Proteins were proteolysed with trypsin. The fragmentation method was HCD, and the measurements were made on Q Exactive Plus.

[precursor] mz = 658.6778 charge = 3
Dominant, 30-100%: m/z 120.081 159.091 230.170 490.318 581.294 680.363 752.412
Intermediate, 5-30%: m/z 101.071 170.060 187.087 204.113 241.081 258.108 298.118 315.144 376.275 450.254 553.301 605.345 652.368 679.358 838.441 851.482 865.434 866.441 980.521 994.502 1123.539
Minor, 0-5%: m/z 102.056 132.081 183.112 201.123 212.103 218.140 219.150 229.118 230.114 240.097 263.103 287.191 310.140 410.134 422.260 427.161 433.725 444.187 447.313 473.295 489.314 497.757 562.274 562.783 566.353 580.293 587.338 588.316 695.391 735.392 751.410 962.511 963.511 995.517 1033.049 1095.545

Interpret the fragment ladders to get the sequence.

Precursor m/z = 658.6778, charge = 3+, neutral mass = 1973.012 Da.

y-ion ladder, read starting at the C-terminus, from H2O plus a proton (19.018):
y1 376.275: +357.257 = K(+229.16)
y2 490.318: +114.043 = N
y3 605.345: +115.027 = D
y4 752.412: +147.067 = F
y5 851.482: +99.070 = V
y6 980.521: +129.039 = E
Last y ion to whole peptide (MH+): 993.50 = an unread stretch

Here is the b series, read from the N-terminus and starting from a proton (1.007):
b1 287.191: +286.184 = G with the terminal +229.16
b2 450.254: +163.063 = Y
b3 581.294: +131.040 = M
b4 680.363: +99.069 = V
b5 866.441: +186.078 = W
b6 994.502: +128.061 = Q
b7 1123.539: +129.037 = E

matched_peptide = [TMT6plex]-GYMVWQEVFDNK[TMT6plex]; calculated_mass = 1973.012 Da.

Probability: 0.99
Labelled peaks: Q immonium 101.071, E immonium 102.056, F immonium 120.081, W immonium 159.091, int(EV-CO) 201.123, int(EV) 229.118, int(QE-CO) 230.114, intact tag 230.170, int(QE-H2O) 240.097, int(QE) 258.108, int(FD) 263.103, b1 287.191, int(WQ) 315.144, y1 376.275, a2 422.260, int(WQE) 444.187, b2 450.254, y2-NH3 473.295, y2 490.318, a3 553.301, b3 581.294, y3-H2O 587.338, y3-NH3 588.316, y3 605.345, a4 652.368, b4 680.363, y4-NH3 735.392, y4 752.412, a5 838.441, y5 851.482, b5 866.441, y6-H2O 962.511, y6-H2O M+1 963.511, y6 980.521, b6 994.502, a7 1095.545, b7 1123.539